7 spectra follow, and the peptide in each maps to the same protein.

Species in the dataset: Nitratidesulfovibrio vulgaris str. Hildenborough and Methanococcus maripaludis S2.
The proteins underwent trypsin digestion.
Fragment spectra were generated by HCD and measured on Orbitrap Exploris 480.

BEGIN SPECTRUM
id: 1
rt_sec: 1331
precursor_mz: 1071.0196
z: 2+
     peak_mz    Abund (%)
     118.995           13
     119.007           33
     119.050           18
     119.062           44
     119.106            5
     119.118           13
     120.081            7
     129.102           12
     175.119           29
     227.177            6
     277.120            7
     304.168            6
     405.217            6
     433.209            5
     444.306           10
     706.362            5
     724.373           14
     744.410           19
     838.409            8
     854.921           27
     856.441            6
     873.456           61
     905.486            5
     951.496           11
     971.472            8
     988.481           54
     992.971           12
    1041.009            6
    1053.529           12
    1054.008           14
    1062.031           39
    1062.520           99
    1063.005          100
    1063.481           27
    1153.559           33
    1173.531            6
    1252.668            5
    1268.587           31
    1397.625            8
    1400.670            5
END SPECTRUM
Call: GVFEKYNLSDDEGNEIRR, probability 0.99
Fragment ions:
- y1, 175.119
- y3, 444.306
- y6, 744.410
- y7, 873.456
- y8, 988.481
- y14^2+, 854.921
- y16^2+, 992.971
- b3, 304.168
- b4, 433.209
- b6, 724.373
- b7, 838.409
- b8, 951.496
- b10, 1153.559
- b11, 1268.587
- b12, 1397.625
- y7-17, 856.441
- y8-17, 971.472
- y10-17, 1173.531
- b6-18, 706.362
- a2, 129.102
- a4, 405.217
- p-18^2+, 1062.031
- p-17^2+, 1062.520
- int FE, 277.120
- immonium F, 120.081

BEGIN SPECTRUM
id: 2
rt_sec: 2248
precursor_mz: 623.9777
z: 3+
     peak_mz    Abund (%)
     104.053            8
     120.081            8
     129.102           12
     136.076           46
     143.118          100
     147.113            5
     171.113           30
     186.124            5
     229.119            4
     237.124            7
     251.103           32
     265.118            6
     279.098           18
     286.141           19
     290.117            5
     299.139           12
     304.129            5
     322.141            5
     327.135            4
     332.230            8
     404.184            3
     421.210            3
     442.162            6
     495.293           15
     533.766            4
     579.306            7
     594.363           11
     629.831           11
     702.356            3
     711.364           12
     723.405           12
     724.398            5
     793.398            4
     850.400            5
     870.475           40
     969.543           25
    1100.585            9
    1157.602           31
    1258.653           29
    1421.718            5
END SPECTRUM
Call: GLDYYTGMVFEVYGKK, probability 0.99
Fragment ions:
- y1, 147.113
- y3, 332.230
- y4, 495.293
- y5, 594.363
- y6, 723.405
- y7, 870.475
- y8, 969.543
- y9, 1100.585
- y10, 1157.602
- y10^2+, 579.306
- y11, 1258.653
- y11^2+, 629.831
- y12, 1421.718
- y12^2+, 711.364
- y14^2+, 850.400
- b2, 171.113
- b3, 286.141
- y1-18, 129.102
- y12-18^2+, 702.356
- a2, 143.118
- int GK, 186.124
- int LD, 229.119
- int YT-28, 237.124
- int DY-28, 251.103
- int YT, 265.118
- int DY, 279.098
- int TGM, 290.117
- int YY-28, 299.139
- int YTG-18, 304.129
- int YTG, 322.141
- int YY, 327.135
- int DYY, 442.162
- immonium M, 104.053
- immonium F, 120.081
- immonium Y, 136.076

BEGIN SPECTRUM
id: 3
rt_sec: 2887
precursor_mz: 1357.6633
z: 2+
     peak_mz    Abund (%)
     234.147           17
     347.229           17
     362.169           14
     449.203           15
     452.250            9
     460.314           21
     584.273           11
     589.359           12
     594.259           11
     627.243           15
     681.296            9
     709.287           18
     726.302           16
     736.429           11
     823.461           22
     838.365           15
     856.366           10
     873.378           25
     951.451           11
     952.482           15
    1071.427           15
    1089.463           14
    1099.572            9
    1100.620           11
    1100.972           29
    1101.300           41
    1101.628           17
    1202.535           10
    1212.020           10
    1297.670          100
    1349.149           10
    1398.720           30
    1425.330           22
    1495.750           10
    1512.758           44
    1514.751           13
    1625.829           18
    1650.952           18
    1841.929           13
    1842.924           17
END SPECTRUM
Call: VFDSYNFSEINTPTFESFELLSK, probability 0.90
Fragment ions:
- y2, 234.147
- y3, 347.229
- y4, 460.314
- y5, 589.359
- y6, 736.429
- y7, 823.461
- y8, 952.482
- y9, 1099.572
- y11, 1297.670
- y12, 1398.720
- y13, 1512.758
- y14, 1625.829
- y16, 1841.929
- b3, 362.169
- b4, 449.203
- b6, 726.302
- b7, 873.378
- b9, 1089.463
- b10, 1202.535
- y13-17, 1495.750
- b5-18, 594.259
- b6-17, 709.287
- b7-17, 856.366
- b9-18, 1071.427
- p-17^2+, 1349.149
- y16 M+1, 1842.924

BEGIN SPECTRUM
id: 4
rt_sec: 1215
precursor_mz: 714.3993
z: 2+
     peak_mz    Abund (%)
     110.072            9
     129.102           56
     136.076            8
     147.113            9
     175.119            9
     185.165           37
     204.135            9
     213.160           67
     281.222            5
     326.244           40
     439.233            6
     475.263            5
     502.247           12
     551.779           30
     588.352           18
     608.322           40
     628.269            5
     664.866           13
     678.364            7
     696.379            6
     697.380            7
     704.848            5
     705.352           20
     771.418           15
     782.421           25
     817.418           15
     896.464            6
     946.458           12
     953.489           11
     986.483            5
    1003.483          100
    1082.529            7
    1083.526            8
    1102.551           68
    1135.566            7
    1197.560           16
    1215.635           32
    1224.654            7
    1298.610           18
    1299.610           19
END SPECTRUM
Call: VLIVGENDIRDGK, probability 0.99
Fragment ions:
- y1, 147.113
- y2, 204.135
- y4, 475.263
- y5, 588.352
- y7, 817.418
- y8, 946.458
- y9, 1003.483
- y9^2+, 502.247
- y10, 1102.551
- y10^2+, 551.779
- y11, 1215.635
- y11^2+, 608.322
- y12^2+, 664.866
- b2, 213.160
- b3, 326.244
- b11, 1224.654
- y1-18, 129.102
- a2, 185.165

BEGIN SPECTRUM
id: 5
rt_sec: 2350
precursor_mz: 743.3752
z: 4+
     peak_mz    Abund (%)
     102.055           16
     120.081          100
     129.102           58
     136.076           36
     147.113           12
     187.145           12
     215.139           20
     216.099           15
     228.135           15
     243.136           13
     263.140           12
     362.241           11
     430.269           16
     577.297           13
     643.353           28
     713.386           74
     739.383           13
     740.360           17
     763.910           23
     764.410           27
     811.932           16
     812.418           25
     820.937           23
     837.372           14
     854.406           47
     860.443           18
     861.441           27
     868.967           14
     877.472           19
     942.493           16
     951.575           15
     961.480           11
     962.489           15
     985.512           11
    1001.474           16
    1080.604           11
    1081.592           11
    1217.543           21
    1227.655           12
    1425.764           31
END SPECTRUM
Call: KVFDSYNFSEINTPTFESFELLSKK, probability 0.99
Fragment ions:
- y1, 147.113
- y3, 362.241
- y9, 1080.604
- y10, 1227.655
- y12, 1425.764
- y12^2+, 713.386
- y13^2+, 763.910
- y14^2+, 820.937
- y15^2+, 877.472
- y17^2+, 985.512
- b5, 577.297
- b6, 740.360
- b7, 854.406
- b8, 1001.474
- b10, 1217.543
- y1-18, 129.102
- y14-18^2+, 811.932
- y14-17^2+, 812.418
- y15-17^2+, 868.967
- b7-17, 837.372
- int EI-28, 215.139
- int NT, 216.099
- int IN, 228.135
- int EI, 243.136
- immonium E, 102.055
- immonium F, 120.081
- immonium Y, 136.076
- y13^2+ M+1, 764.410

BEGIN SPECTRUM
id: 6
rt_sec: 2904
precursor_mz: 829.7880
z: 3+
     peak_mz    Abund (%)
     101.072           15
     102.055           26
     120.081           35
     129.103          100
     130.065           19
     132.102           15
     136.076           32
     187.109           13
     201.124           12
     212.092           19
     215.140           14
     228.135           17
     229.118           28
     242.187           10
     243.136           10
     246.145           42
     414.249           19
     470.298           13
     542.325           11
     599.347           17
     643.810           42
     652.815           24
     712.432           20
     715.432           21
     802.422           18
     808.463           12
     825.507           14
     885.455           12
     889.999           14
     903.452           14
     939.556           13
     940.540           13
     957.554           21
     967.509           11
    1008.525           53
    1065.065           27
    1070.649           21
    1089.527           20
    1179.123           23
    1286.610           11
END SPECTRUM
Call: VSLKNMETGEQSLIELKDILNI, probability 0.99
Fragment ions:
- y1, 132.102
- y2, 246.145
- y6, 715.432
- y8, 957.554
- y9, 1070.649
- b2, 187.109
- b5, 542.325
- b7, 802.422
- b8, 903.452
- b10, 1089.527
- b12^2+, 652.815
- b18^2+, 1008.525
- b19^2+, 1065.065
- y2-18, 228.135
- y2-17, 229.118
- y8-18, 939.556
- y8-17, 940.540
- b8-18, 885.455
- b12-18, 1286.610
- b12-18^2+, 643.810
- int SL, 201.124
- int IE-28, 215.140
- int LK, 242.187
- int IE, 243.136
- int LKDI, 470.298
- immonium Q, 101.072
- immonium E, 102.055

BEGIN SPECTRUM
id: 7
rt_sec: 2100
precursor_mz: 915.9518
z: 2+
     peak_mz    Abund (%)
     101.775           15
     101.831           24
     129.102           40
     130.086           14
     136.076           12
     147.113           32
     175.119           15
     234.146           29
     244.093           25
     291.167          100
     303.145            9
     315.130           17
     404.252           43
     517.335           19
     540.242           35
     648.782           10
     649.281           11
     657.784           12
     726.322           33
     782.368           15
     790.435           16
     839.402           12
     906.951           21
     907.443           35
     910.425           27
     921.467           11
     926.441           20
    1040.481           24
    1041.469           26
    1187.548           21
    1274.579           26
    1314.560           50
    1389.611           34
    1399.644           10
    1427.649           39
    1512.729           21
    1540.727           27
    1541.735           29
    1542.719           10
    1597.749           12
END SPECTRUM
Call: YREFWQMGSELIGSK, probability 0.99
Fragment ions:
- y1, 147.113
- y2, 234.146
- y3, 291.167
- y4, 404.252
- y5, 517.335
- y8, 790.435
- y9, 921.467
- b5, 782.368
- b6, 910.425
- b7, 1041.469
- b10, 1314.560
- b10^2+, 657.784
- b11, 1427.649
- b12, 1540.727
- b13, 1597.749
- y1-18, 129.102
- y1-17, 130.086
- b2-17, 303.145
- b10-18^2+, 648.782
- a11, 1399.644
- a12, 1512.729
- p-18^2+, 906.951
- p-17^2+, 907.443
- immonium Y, 136.076
- b10-18^2+ M+1, 649.281
- b12 M+1, 1541.735
Likely interfering peptide: AGDAQDSFNSLWSYDR, charge 2, m/z 916.40; its peaks: y1 175.119, b3 244.093, b4 315.130, y4 540.242, y5 726.322, y6 839.402, y7 926.441, y8 1040.481, y9 1187.548, y10 1274.579, y11 1389.611

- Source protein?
  Histidine--tRNA ligase (hisS, P60921, Methanococcus maripaludis).

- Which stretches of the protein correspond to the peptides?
  KVFDSYNFSEINTPTFESFELLSKK (28-52), VFDSYNFSEINTPTFESFELLSK (29-51), YREFWQMGSELIGSK (116-130), GVFEKYNLSDDEGNEIRR (165-182), GLDYYTGMVFEVYGKK (264-279), VLIVGENDIRDGK (382-394), VSLKNMETGEQSLIELKDILNI (395-416).

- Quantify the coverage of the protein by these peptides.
  109 of 416 residues, which is 26%.